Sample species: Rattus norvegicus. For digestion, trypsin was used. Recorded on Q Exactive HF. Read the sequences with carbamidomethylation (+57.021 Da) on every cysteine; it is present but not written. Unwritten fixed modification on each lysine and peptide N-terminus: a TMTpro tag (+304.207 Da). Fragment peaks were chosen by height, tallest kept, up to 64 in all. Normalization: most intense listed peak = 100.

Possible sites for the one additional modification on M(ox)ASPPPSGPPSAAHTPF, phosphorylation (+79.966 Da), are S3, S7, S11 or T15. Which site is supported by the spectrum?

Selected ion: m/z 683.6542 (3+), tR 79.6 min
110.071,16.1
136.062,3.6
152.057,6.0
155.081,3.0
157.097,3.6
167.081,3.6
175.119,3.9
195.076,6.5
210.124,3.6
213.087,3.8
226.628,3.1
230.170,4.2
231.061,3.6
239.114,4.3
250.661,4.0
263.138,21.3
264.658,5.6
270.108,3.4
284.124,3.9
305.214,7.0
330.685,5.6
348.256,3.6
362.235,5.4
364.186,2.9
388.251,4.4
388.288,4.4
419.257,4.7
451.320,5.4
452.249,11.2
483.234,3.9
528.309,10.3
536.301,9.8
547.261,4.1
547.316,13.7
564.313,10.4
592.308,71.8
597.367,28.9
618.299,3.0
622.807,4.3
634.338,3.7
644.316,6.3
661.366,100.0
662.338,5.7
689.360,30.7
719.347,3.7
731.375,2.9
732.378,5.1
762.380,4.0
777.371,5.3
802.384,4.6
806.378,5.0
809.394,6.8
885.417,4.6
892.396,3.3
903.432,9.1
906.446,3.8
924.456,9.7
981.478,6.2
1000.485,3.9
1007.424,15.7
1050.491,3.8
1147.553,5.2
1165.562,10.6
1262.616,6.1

The peptide is M(ox)AS(ph)PPPSGPPSAAHTPF, with the modification on S3. Judged by y12 at 1165.562 and y13 at 1262.616, the fit is to S3 and not to S7. y9 at 924.456, y10 at 981.478 and y12 at 1165.562: consistent with S3, not with S11. Evidence: y9 at 924.456, y10 at 981.478 and y12 at 1165.562. Fits S3. Does not fit T15.

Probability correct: 0.99
Peak annotations: 263.138 -> y2; 364.186 -> y3; 924.456 -> y9; 981.478 -> y10; 1165.562 -> y12; 1262.616 -> y13; 452.249 -> b1; 483.234 -> y4-H2O; 809.394 -> y8-H2O; 906.446 -> y9-H2O; 1050.491 -> y11-H2O; 1147.553 -> y12-H2O; 622.807 -> y13-H2O(2+); 592.308 -> b3-H3PO4; 689.360 -> b4-H3PO4; 110.071 -> Imm-H; 305.214 -> whole tag